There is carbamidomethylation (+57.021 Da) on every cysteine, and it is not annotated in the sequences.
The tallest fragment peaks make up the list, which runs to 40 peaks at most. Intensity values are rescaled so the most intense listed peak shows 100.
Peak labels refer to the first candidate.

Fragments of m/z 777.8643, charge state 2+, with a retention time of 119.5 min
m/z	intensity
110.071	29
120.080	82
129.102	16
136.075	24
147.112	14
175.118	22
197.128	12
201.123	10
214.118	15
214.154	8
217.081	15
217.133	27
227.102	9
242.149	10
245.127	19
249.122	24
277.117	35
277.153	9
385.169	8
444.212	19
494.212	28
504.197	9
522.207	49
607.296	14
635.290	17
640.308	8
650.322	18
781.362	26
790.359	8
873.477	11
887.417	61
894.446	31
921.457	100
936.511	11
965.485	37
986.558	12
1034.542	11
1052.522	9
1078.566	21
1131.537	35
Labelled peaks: 175.118 [y1 +R]; 790.359 [y7]; 887.417 [y8 +P]; 444.212 [y8++]; 1131.537 [y10 +PF]; 277.117 [b2 +FE]; 249.122 [a2]; 385.169 [int. PSAE]; 120.080 [F immonium]
What it could be:
1) FEFPFPSAEEAQR, highly likely
Molecular formula: C72H99N17O22 | Precursor error: -0.6 ppm | Matched intensity: 32% | Bond coverage: 5 of 12 | Protein: Coiled-coil and C2 domain-containing protein 1B (CC2D1A, A0A671TME7) | Protein positions: 727-739 | Organism: Sparus aurata | Neutral mass: 1553.714 Da

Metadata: Organism of origin: Sparus aurata. Conditions of this sample: material: skin mucus; treatment: hypoxia. Protease used: trypsin. Note that the instrument was Q Exactive.